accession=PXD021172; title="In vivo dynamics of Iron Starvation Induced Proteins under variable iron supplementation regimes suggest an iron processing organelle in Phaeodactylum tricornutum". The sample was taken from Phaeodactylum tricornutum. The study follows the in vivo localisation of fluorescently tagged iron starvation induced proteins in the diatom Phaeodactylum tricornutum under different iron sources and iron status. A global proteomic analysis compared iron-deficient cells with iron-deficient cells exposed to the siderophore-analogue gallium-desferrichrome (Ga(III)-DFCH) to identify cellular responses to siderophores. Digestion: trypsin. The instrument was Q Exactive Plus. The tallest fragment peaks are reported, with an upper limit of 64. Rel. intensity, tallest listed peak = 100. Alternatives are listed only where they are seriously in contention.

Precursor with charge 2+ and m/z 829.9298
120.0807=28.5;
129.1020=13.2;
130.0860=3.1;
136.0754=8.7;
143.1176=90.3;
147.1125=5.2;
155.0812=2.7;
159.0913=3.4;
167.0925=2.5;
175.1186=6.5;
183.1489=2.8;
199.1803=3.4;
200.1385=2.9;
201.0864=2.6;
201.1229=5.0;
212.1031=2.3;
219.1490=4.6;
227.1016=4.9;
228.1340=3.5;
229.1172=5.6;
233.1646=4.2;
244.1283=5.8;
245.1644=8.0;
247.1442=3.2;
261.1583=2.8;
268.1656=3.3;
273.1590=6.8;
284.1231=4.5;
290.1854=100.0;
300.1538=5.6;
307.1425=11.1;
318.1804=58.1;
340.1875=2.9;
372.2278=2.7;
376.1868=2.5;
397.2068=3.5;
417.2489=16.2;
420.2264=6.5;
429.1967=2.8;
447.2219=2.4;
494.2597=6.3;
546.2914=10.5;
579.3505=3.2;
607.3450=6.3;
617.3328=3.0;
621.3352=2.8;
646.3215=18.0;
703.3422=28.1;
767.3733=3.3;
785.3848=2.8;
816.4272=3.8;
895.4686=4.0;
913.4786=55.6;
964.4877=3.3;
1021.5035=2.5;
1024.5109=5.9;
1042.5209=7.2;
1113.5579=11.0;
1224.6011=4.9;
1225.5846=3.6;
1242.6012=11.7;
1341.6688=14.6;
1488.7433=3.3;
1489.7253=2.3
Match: [+57.0215]-LFVEAEPLGPELC[+57.0215]K
P(correct): 0.90
Modifications: carbamidomethylation on the N-terminus and carbamidomethylation on C13
Elemental formula: C75H119N17O23S
Error: +3.9 ppm
Matched intensity: 87%
Bond coverage: 12 of 13
Protein's organism: Phaeodactylum tricornutum
Fragment annotation: 120.0807 immonium F; 129.1020 y1-H2O; 130.0860 y1-NH3; 143.1176 a1; 147.1125 y1; 155.0812 internal GP; 201.0864 internal EA; 201.1229 internal VE-CO; 219.1490 internal FV-CO; 227.1016 internal EP; 229.1172 internal VE; 247.1442 internal FV; 268.1656 internal PLG; 284.1231 internal GPE; 290.1854 a2; 300.1538 internal VEA; 307.1425 y2; 318.1804 b2; 340.1875 internal EPL; 376.1868 internal FVE; 397.2068 internal EPLG; 417.2489 b3; 420.2264 y3; 429.1967 internal VEAE; 447.2219 internal FVEA; 494.2597 internal PLGPE; 546.2914 b4; 607.3450 internal PLGPEL; 617.3328 b5; 646.3215 y5; 703.3422 y6; 816.4272 y7; 895.4686 y8-H2O; 913.4786 y8; 1024.5109 y9-H2O; 1042.5209 y9; 1113.5579 y10; 1224.6011 y11-H2O; 1225.5846 y11-NH3; 1242.6012 y11; 1341.6688 y12; 1488.7433 y13